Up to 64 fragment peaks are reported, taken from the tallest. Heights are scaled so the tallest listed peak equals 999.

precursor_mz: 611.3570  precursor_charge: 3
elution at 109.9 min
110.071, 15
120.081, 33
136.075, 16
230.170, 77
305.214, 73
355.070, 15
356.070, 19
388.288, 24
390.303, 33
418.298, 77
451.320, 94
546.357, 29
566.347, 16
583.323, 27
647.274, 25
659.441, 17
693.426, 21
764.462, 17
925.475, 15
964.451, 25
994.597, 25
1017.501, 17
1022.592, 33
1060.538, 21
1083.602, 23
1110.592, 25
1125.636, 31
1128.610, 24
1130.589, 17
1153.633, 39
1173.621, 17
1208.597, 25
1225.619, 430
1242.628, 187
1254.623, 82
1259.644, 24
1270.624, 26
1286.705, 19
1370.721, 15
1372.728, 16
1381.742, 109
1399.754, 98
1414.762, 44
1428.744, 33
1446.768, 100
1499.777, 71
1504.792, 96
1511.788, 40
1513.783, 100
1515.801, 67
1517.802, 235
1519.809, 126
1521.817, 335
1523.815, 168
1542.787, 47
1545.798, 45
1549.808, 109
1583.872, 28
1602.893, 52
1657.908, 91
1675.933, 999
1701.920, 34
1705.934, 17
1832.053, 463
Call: no peptide assigned
Observed mass: 1831.049 Da

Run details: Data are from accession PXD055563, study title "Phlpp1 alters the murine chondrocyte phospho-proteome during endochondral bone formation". The sample was sourced from Mus musculus. Sample conditions: material: chondrocytes; extract: total protein (unenriched); fraction: 09. Digestion protease: trypsin. Measurements were performed with Orbitrap Fusion Lumos as the instrument.